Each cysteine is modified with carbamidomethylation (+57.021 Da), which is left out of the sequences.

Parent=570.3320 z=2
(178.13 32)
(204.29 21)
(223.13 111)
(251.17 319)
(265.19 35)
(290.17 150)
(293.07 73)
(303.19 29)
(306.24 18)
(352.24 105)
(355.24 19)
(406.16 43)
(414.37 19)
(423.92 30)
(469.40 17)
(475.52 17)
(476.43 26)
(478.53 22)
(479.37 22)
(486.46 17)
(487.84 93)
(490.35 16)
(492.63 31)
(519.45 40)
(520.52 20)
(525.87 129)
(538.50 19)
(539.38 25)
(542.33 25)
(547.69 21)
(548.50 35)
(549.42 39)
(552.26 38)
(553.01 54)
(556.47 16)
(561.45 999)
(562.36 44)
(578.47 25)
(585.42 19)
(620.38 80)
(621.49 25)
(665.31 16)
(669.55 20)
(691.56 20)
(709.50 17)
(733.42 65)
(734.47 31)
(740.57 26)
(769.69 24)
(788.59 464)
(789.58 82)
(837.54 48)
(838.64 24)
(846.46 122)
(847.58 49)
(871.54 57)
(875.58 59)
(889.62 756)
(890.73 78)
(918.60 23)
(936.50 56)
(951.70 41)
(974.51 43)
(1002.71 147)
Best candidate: HLTPIFQVGK
Certainty: confident
Close rivals: -
Modified residues: none | Monoisotopic mass: 1138.6499 Da | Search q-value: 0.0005 | Source protein: Probable RNA-binding protein YqeI (yqeI, P54454) | Protein positions: 16-25 | Measured neutral mass: 1138.649 Da | Peptide ends: one end was not made by the enzyme | Order not shown by the fragments: P4-I5, G9-K10
Explained peaks: 204.29: y2, 303.19: y3, 578.47: y5, 788.59: y7, 889.62: y8, 1002.71: y9, 251.17: b2, 352.24: b3, 709.50: b6, 837.54: b7, 936.50: b8, 871.54: y8-H2O, 918.60: b8-H2O, 223.13: a2, 561.45: precursor-H2O²⁺, 789.58: y7 isotope, 838.64: b7 isotope, 890.73: y8 isotope

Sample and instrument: organism=Bacillus subtilis subsp. subtilis str. 168. Recorded for this sample: strain: 168 trp+; material: cells; extract: trypsin digest; method: LTQ Orbitrap Elite, CID. Protein digestion was performed with trypsin. Fragmentation by CID. Fragments were measured at unit resolution, so match them within 0.5 m/z.